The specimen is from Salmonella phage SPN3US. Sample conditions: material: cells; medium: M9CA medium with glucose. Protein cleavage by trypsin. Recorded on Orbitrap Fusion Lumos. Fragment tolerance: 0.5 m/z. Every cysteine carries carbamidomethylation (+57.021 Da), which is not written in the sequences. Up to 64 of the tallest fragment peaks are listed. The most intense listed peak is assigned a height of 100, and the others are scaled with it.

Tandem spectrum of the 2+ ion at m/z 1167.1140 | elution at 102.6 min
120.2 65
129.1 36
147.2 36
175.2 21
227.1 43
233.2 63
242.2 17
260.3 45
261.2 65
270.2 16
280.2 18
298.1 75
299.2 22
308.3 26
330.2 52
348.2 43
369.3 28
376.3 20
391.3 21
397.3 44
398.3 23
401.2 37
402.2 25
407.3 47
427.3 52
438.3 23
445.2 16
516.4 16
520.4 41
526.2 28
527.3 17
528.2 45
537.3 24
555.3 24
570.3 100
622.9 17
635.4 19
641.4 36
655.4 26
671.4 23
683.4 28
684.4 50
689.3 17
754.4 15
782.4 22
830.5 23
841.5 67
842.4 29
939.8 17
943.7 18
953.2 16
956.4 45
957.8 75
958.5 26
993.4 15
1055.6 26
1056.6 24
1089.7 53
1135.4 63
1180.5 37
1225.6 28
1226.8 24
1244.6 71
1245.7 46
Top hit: RLGVEEGM(+15.99)ELNPPIFDLFLK, high
Mods: oxidation on M8
Elemental formula: C107H169N25O31S
Theoretical neutral mass: 2332.2137 Da
Precursor error: -0.1 ppm
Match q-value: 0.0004
What each peak is:
mz,ion
1244.6,b11
120.2,immonium F
1089.7,y9
684.4,b6
407.3,y3
1245.7,b11 13C
260.3,y2
520.4,y4
147.2,y1
129.1,a1 or y1-H2O
555.3,b5
537.3,b5-H2O
671.4,b12(2+)
782.4,y6
635.4,y5
242.2,a2 or y2-H2O
622.9,b11(2+)
270.2,b2